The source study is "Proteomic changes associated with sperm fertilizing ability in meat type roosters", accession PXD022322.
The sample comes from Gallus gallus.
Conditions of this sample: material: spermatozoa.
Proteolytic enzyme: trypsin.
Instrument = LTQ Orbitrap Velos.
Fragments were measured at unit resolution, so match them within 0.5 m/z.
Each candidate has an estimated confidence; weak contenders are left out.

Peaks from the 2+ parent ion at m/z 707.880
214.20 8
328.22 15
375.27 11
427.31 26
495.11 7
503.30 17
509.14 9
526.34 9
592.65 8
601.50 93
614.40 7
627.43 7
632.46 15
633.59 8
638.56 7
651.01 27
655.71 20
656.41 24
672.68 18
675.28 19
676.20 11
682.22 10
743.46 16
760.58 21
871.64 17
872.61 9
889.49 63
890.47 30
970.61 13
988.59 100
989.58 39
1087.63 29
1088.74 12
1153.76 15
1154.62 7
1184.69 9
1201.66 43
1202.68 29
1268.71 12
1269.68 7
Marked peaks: 214.20 -> b2, 328.22 -> b3, 375.27 -> y3, 427.31 -> b4, 495.11 -> y8(2+), 503.30 -> y4, 526.34 -> b5, 601.50 -> y10(2+), 614.40 -> y5-H2O, 627.43 -> a6, 632.46 -> y5, 633.59 -> y5 iso1, 638.56 -> b6-NH3, 651.01 -> y11(2+), 743.46 -> y6-NH3, 760.58 -> y6, 889.49 -> y7, 890.47 -> y7 iso1, 970.61 -> y8-H2O, 988.59 -> y8, 989.58 -> y8 iso1, 1087.63 -> y9, 1088.74 -> y9 iso1, 1153.76 -> b10, 1154.62 -> b10 iso1, 1184.69 -> y10-NH3, 1201.66 -> y10, 1202.68 -> y10 iso1, 1268.71 -> b11, 1269.68 -> b11 iso1
Suggested sequence: NVNVVEQEKIDK
Certainty: 0.99
Other candidates: none
Modifications: none
Calculated mass: 1413.7464 Da
Bond coverage: 11 of 11
Order taken from the database: none